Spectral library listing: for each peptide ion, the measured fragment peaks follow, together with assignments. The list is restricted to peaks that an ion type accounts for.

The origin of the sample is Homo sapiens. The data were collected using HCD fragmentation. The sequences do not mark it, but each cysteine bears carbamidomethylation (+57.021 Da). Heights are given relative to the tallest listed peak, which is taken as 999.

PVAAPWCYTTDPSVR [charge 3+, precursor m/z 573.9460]
[133.043, 135] imm C(cam) / [136.076, 357] imm Y / [159.092, 106] imm W
[169.134, 155] a2 / [175.120, 74] y1 / [185.093, 23] PS internal
[197.129, 86] b2 / [229.640, 34] y4^2 / [237.124, 31] YT-28 internal
[240.134, 14] AAP internal / [256.145, 62] PW-28 internal / [265.120, 13] YT internal
[268.166, 127] b3 / [284.140, 105] PW internal / [296.107, 40] CY-28 internal
[311.209, 36] a4 / [324.101, 15] CY internal / [339.204, 205] b4
[355.179, 33] APW internal / [361.221, 21] y3 / [436.257, 88] b5
[440.264, 24] y4-18 / [441.248, 64] y4-17 / [444.172, 75] PWC internal
[458.274, 999] y4 / [594.343, 31] a6 / [607.236, 17] PWCY internal
[622.337, 65] b6 / [674.349, 143] y6 / [754.376, 15] a7
[775.397, 207] y7 / [782.368, 50] b7 / [920.450, 29] y8-18
[938.461, 184] y8 / [1080.482, 33] y9-18 / [1098.491, 33] y9
Estimated confidence: 0.99

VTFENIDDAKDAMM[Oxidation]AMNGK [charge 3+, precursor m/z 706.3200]
[120.081, 999] imm F / [129.102, 328] y1-18 / [147.113, 140] y1
[173.128, 876] a2 / [183.113, 219] b2-18 / [200.139, 134] AK internal
[201.124, 724] b2 / [204.134, 221] y2 / [221.129, 442] TF-28 internal
[249.123, 575] TF internal / [277.117, 493] FE internal / [301.151, 157] y3-17
[318.177, 370] y3 / [330.180, 213] b3-18 / [391.160, 377] y7-17^2
[449.218, 168] y4 / [520.254, 230] y5 / [592.268, 221] y11^2
[667.291, 191] y6 / [731.838, 75] y14-64^2 / [763.838, 79] y14^2
[788.856, 170] y15-64^2 / [798.336, 154] y7 / [805.369, 154] y8-64
[812.342, 70] y15-17^2 / [820.858, 659] y15^2 / [853.383, 173] y16-64^2
[869.367, 169] y8 / [876.372, 198] y16-18^2 / [885.378, 403] y16^2
[920.396, 76] y9-64 / [921.395, 77] y9-64 iso1 / [926.916, 298] y17-64^2
[950.408, 147] y17-17^2 / [958.914, 673] y17^2 / [977.441, 189] y18-64^2
[984.393, 235] y9 / [1009.444, 366] y18^2 / [1112.482, 182] y10
[1183.517, 125] y11 / [1413.570, 66] y13 / [1414.585, 77] y13 iso1
Estimated confidence: 0.95

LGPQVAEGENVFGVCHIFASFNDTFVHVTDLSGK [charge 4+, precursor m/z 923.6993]
[283.139, 173] GPQ internal / [291.164, 304] y3 / [301.113, 141] GEN internal
[325.186, 458] PQV internal / [382.206, 125] GPQV internal / [396.223, 413] b4
[404.250, 503] y4 / [428.728, 576] y8^2 / [467.295, 452] a5
[478.264, 217] y9^2 / [495.288, 367] b5 / [519.281, 130] y5
[602.323, 130] y11^2 / [602.826, 175] y11^2 iso1 / [620.321, 412] y6
[716.846, 141] y13^2 / [719.392, 204] y7 / [839.381, 141] b16-17^2
[856.441, 841] y8 / [869.415, 220] y16^2 / [881.426, 214] b9
[942.950, 426] y17^2 / [955.508, 208] y9 / [1066.486, 130] y29^3
[1099.516, 353] y30^3 / [1148.046, 181] y20^2 / [1226.077, 190] y22^2
[1226.585, 396] y22^2 iso1 / [1298.626, 148] b13 / [1299.617, 542] y23^2
[1300.624, 999] y12-18
Estimated confidence: 0.99

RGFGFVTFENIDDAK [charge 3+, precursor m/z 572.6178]
[120.081, 999] imm F / [129.102, 141] y1-18 / [147.112, 123] y1
[200.140, 59] y2-18 / [201.123, 129] y2-17 / [218.150, 275] y2
[221.128, 301] TF-28 internal / [249.122, 184] TF internal / [277.118, 95] FE internal
[333.177, 158] y3 / [374.200, 116] b7-18^2 / [383.203, 184] b7^2
[418.219, 244] b4 / [430.189, 35] y4-18 / [448.201, 247] y4
[561.288, 190] y5 / [565.288, 840] b5 / [636.361, 492] a6
[658.310, 44] y6-17 / [664.355, 481] b6 / [675.331, 416] y6
[747.397, 360] b7-18 / [748.386, 179] b7-17 / [765.408, 339] b7
[786.367, 117] y7-18 / [804.368, 392] y7 / [912.469, 122] b8
[951.435, 320] y8 / [1041.503, 38] b9 / [1052.492, 157] y9
Estimated confidence: 0.99